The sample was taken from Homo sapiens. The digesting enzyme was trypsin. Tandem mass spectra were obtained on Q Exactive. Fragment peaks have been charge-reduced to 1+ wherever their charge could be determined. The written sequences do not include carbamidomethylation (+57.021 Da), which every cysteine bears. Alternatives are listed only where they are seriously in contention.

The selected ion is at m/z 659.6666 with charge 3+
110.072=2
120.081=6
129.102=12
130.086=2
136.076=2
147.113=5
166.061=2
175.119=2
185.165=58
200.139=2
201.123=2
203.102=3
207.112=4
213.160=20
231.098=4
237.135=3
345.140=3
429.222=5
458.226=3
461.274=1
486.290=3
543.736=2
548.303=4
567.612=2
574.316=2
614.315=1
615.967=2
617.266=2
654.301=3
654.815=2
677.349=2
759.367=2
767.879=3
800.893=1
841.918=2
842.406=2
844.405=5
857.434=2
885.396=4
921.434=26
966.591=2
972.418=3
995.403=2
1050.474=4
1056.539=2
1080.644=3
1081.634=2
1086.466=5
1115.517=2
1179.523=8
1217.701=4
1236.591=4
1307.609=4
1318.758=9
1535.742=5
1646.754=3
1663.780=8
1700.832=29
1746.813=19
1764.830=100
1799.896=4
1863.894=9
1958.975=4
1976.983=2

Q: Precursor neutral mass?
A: The neutral mass is 1975.978 Da, from (m/z − 1.00728) × 3.

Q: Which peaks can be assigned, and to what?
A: 1764.830 y15 | 185.165 a2 | 1700.832 y15-CH4SO | 921.434 y8 | 213.160 b2 | 1746.813 y15-H2O | 129.102 y1-H2O | 1863.894 y16 | 1179.523 y10 | 1663.780 y14 | 147.113 y1 | 1050.474 y9 | 231.098 int. TE | 1799.896 y16-CH4SO | 1307.609 y11 | 548.303 y5 | 654.301 y11 2+ | 345.140 int. TEN | 458.226 int. TENL | 203.102 int. TE-CO | 1646.754 y14-NH3 | 767.879 y13 2+ | 1115.517 y10-CH4SO | 857.434 y8-CH4SO | 130.086 y1-NH3 | 1976.983 prec | 842.406 b15-H2O 2+ | 677.349 y6 | 201.123 int. VT | 759.367 y13-NH3 2+ | 461.274 y4

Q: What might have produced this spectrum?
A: LVTENLKEEPM(ox)ESGKEK - 99%